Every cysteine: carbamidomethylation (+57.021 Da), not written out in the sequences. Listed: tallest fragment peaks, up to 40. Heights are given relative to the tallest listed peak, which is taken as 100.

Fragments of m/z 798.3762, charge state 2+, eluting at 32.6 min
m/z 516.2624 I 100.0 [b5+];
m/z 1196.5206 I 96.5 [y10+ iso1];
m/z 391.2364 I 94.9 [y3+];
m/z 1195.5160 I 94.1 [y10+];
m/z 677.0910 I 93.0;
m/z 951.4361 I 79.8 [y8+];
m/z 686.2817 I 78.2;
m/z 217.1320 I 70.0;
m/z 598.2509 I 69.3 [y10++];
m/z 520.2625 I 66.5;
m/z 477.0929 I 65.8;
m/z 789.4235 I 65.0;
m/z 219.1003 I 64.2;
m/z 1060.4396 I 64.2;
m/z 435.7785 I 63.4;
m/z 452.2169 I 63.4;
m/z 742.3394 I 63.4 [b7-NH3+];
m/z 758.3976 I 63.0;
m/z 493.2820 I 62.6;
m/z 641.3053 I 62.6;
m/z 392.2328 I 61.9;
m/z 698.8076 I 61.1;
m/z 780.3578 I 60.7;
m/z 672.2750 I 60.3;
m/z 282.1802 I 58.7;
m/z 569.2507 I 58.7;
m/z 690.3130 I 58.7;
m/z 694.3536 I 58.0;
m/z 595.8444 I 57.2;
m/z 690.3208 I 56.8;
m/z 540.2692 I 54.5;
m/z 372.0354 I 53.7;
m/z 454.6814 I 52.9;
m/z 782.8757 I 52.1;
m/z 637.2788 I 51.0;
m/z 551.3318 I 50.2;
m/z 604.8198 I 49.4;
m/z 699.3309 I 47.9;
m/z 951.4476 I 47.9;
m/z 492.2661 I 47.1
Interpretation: ISTVDENEESTPFK (prob. 90%)
Modifications: none | Elemental formula: C68H106N16O28 | Precursor error: +1.0 ppm | Share of listed intensity explained: 23% | Bonds covered: 4 of 13 | From protein: Gelsolin-like domain-containing protein (NEF87_005015, A0ABY6HYW7) | Protein's organism: Candidatus Lokiarchaeum | Neutral mass: 1594.738 Da

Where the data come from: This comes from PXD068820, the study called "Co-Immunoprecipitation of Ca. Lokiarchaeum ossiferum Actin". The sample was sourced from Candidatus Lokiarchaeum ossiferum. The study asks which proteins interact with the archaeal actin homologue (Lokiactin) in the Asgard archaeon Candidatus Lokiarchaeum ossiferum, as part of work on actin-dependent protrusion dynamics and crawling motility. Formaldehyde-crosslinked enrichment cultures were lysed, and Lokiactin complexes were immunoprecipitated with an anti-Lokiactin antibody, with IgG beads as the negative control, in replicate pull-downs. The digesting enzyme was trypsin. These spectra were measured on timsTOF HT.